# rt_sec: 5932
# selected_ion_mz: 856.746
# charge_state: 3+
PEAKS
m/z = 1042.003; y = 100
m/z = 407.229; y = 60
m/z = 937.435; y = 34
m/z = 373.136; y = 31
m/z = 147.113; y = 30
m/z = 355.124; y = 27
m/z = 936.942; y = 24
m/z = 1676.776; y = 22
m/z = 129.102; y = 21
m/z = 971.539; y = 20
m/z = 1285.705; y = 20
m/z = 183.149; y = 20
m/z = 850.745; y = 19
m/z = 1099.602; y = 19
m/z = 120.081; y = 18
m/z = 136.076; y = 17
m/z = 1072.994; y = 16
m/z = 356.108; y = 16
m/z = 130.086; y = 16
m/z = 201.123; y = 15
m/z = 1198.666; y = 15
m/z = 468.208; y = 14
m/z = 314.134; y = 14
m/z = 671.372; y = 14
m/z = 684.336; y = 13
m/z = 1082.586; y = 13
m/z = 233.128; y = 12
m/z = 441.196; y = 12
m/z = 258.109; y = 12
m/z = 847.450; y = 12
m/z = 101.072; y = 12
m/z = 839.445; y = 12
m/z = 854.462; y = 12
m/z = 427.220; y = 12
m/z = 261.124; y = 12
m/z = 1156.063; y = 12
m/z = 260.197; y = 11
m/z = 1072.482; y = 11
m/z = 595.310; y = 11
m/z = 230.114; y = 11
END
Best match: QEDIPISGWAVECRVYAEDPYK, probability 90%
Mods: none
Molecular formula: C115H170N28O37S
Backbone bonds with an ion: 6 of 21
Organism: Mus musculus
Measured neutral mass: 2567.216 Da
Fragment assignments: 101.072 is a1+; 129.102 is y1-H2O+; 130.086 is y1-NH3+; 136.076 is immonium Y; 147.113 is y1+; 201.123 is internal IS; 230.114 is a2+; 233.128 is internal PY-CO; 258.109 is b2+; 261.124 is internal PY; 355.124 is b3-H2O+; 356.108 is b3-NH3+; 373.136 is b3+; 407.229 is y3+; 468.208 is b4-H2O+; 850.745 is prec-H2O+++; 936.942 is y16++; 1042.003 is y18++; 1072.994 is b19-NH3++; 1156.063 is y20++

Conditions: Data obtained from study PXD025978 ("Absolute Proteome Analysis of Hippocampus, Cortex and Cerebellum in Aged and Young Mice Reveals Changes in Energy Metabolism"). Sample species: Mus musculus. The sample: strain: C57BL/10J; extract: SDS lysate, MED FASP LysC and trypsin digest. The peptides come from proteins digested with trypsin. Setup: Q Exactive HF, HCD.